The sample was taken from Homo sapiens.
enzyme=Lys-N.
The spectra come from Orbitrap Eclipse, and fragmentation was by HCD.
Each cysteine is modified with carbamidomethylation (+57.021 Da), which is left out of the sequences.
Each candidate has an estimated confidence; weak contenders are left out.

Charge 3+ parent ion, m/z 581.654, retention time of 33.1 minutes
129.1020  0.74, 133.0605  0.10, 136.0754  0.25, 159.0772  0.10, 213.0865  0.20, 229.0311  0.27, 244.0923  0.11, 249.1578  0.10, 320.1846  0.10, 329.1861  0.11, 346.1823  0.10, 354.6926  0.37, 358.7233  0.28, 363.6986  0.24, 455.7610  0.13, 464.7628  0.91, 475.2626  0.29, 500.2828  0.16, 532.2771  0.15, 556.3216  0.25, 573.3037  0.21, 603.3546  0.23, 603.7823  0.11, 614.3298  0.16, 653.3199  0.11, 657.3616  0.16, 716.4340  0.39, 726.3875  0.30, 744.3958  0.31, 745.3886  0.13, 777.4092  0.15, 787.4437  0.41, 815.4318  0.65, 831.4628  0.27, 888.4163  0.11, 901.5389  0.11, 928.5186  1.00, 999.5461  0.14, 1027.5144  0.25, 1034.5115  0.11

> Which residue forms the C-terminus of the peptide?
The residue is serine (S).

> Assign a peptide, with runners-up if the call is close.
* RLATNTSAPDLKNVRS: 0.99

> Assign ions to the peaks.
159.0772 is internal SA, 213.0865 is internal PD, 320.1846 is b6-H2O(2+), 329.1861 is b6(2+), 358.7233 is y6(2+), 363.6986 is b7-H2O(2+), 455.7610 is y8-H2O(2+), 464.7628 is y8(2+), 475.2626 is y4, 500.2828 is y9(2+), 556.3216 is b5, 603.3546 is y5, 657.3616 is b6, 716.4340 is y6, 726.3875 is b7-H2O, 744.3958 is b7, 787.4437 is a8, 815.4318 is b8, 831.4628 is y7, 928.5186 is y8, 999.5461 is y9, 1027.5144 is b10

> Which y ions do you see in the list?
y4, y5, y6, y7, y8 and y9.

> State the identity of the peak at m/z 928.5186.
The m/z 928.5186 peak is y8, meaning the last 8 residues (PDLKNVRS), charge 1+.